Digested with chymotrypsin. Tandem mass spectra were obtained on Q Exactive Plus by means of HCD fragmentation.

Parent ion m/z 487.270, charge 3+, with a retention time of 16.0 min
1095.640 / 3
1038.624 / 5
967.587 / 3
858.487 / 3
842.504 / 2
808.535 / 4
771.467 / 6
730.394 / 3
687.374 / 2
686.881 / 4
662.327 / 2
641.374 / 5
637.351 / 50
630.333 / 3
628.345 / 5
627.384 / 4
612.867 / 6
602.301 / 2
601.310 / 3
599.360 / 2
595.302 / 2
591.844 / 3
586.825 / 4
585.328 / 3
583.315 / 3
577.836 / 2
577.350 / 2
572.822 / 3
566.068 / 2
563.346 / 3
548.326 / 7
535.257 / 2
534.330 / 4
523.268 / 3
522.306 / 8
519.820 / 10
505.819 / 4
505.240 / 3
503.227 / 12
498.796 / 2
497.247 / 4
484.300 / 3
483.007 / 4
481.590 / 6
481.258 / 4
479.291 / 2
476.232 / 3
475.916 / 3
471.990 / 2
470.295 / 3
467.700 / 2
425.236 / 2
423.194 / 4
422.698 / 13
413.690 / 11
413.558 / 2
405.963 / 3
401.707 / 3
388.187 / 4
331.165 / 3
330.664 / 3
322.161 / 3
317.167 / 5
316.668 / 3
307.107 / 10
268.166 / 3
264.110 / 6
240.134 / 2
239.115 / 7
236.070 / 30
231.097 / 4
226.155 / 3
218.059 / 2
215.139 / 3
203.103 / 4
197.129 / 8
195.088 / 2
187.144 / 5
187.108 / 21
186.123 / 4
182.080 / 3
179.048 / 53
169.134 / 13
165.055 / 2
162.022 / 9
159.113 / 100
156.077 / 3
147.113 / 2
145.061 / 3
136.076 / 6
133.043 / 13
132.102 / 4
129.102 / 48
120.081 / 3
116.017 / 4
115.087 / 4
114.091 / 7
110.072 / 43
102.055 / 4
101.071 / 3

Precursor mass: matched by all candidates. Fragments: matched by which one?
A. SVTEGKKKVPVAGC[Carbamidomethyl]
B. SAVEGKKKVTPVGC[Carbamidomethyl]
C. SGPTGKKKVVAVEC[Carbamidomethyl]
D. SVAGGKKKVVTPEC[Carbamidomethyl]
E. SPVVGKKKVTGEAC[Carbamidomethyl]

Which one? A, SVTEGKKKVPVAGC[Carbamidomethyl].

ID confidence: 99%
Identified fragments: 179.048 -> y1 +C[Carbamidomethyl]; 236.070 -> y2 +G; 307.107 -> y3 +A; 503.227 -> y5 +PV; 602.301 -> y6 +V; 730.394 -> y7 +K; 522.306 -> y10 2+ +GKK; 586.825 -> y11 2+ +E; 637.351 -> y12 2+ +T; 425.236 -> y12 3+; 686.881 -> y13 2+ +V; 187.108 -> b2 +SV; 479.291 -> b9 2+; 577.350 -> b11 2+ +PV; 612.867 -> b12 2+ +A; 641.374 -> b13 2+ +G; 218.059 -> y2-H2O; 628.345 -> y12-H2O 2+; 159.113 -> a2; 481.590 -> parent-NH3 3+; 169.134 -> int. VP-CO; 186.123 -> int. GK; 197.129 -> int. VP; 203.103 -> int. TE-CO; 231.097 -> int. TE; 268.166 -> int. PVA; 102.055 -> imm. E; 133.043 -> imm. C(cam)